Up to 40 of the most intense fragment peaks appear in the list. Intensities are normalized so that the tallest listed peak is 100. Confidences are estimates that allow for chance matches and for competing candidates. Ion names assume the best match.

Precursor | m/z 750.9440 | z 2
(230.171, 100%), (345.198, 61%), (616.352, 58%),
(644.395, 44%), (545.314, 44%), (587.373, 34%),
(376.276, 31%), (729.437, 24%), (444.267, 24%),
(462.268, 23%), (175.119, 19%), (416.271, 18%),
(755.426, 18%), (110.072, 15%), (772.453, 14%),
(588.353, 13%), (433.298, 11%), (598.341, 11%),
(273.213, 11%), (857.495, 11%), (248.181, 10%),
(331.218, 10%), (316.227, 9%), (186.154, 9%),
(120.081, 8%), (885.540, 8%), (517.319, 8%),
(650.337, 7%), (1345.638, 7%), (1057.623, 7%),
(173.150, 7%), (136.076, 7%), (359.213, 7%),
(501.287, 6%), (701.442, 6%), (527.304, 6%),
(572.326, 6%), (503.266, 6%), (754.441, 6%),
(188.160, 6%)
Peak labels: y1+ +K[TMT6plex] (376.28), y2+ +G (433.30), y4+ +PG (587.37), y5+ +G (644.40), y6+ +Q (772.45), y7+ +I (885.54), y9+ +TA (1057.62), b1+ +[TMT6plex]-N[Deamidated] (345.20), b2+ +V (444.27), b3+ +T (545.31), b4+ +A (616.35), b5+ +I (729.44), b6+ +Q (857.50), y6-NH3+ (755.43), b3-H2O+ (527.30), b4-H2O+ (598.34), a2+ (416.27), a3+ (517.32), a4+ (588.35), a5+ (701.44), intact tag (230.17)
Putative peptide: [TMT6plex]-N[Deamidated]VTAIQGPGGK[TMT6plex] (confident)
Molecular formula: C60[13C]8H115N15[15N]2O20; Explained intensity: 75%; Bond coverage: 9 of 10; From protein: Isocitrate dehydrogenase [NAD] subunit alpha, mitochondrial (Idh3a, Q9D6R2); Location: 67-77; Order not fixed by the main ion series: P8-G9

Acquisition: Biological source: Mus musculus. Sample conditions: strain: C57BL/6J; material: pancreatic islets.